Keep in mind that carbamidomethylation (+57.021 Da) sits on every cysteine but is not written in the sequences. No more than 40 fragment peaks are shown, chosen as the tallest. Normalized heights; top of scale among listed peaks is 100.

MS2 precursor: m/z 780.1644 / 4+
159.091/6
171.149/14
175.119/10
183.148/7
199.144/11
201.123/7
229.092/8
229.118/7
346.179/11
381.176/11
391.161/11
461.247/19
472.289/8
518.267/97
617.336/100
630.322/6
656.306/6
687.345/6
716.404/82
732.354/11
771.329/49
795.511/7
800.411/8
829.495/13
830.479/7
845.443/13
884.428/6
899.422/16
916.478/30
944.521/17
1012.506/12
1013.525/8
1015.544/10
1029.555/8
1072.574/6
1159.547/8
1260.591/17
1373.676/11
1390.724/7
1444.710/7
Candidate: VVM[Oxidation]ASDLLALTM[Oxidation]LKPPGEFGADIVVGSAQR [0.99]
PTMs: oxidation on M3 and oxidation on M12
Molecular formula: C137H229N35O43S2
Mass error: +1.1 ppm
Share of listed intensity explained: 72%
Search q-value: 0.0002
Measured neutral mass: 3116.628 Da
Order not fixed by the main ion series: A4-L7, T11-L13, P15-F19, S27-Q29
Matched peaks: 171.149 a2; 175.119 y1; 199.144 b2; 201.123 internal-DL-CO; 229.118 internal-DL; 346.179 b3; 381.176 internal-PPGE; 391.161 internal-GEFG; 461.247 y4; 518.267 y5; 617.336 y6; 716.404 y7; 732.354 b7; 800.411 y16++; 829.495 y8; 845.443 b8; 916.478 b9; 944.521 y9; 1015.544 y10; 1029.555 b10; 1072.574 y11; 1390.724 b13

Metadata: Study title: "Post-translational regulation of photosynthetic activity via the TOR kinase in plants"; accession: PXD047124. The sample was sourced from Nicotiana benthamiana. Conditions of this sample: material: leaf; treatment: biotin labelling; time: 2 h; extract: streptavidin enrichment of biotinylated proteins. Proteins were cut into peptides with trypsin. Fragmentation by HCD; spectra measured on Q Exactive.